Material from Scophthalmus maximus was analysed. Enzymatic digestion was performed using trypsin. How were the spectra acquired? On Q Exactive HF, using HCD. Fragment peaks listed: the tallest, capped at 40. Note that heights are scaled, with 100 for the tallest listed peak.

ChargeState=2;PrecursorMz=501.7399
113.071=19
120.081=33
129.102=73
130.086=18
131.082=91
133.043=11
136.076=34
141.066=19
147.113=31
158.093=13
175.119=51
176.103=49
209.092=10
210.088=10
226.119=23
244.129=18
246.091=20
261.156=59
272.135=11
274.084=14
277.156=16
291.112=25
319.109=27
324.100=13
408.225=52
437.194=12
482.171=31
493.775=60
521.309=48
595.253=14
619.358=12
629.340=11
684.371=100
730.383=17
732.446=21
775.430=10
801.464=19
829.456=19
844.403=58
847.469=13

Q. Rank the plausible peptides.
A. (cam)-TC(cam)YLFNK
Reliability: 90%

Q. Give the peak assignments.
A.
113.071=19 ?
120.081=33 imm. F
129.102=73 y1-H2O
130.086=18 y1-NH3
131.082=91 a1
133.043=11 imm. C(cam)
136.076=34 imm. Y
141.066=19 ?
147.113=31 y1
158.093=13 ?
175.119=51 ?
176.103=49 ?
209.092=10 ?
210.088=10 ?
226.119=23 ?
244.129=18 y2-NH3
246.091=20 ?
261.156=59 y2
272.135=11 ?
274.084=14 ?
277.156=16 internal-YL
291.112=25 a2
319.109=27 b2
324.100=13 internal-C(cam)Y
408.225=52 y3
437.194=12 ?
482.171=31 b3
493.775=60 ?
521.309=48 y4
595.253=14 b4
619.358=12 ?
629.340=11 ?
684.371=100 y5
730.383=17 ?
732.446=21 ?
775.430=10 ?
801.464=19 ?
829.456=19 ?
844.403=58 y6
847.469=13 ?

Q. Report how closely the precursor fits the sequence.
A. The expected m/z is 501.7393, making the error +1.2 ppm.

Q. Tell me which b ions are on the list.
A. b2, b3 and b4.

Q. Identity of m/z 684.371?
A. The ion y5 accounts for m/z 684.371: the last 5 residues (YLFNK), charge 1+.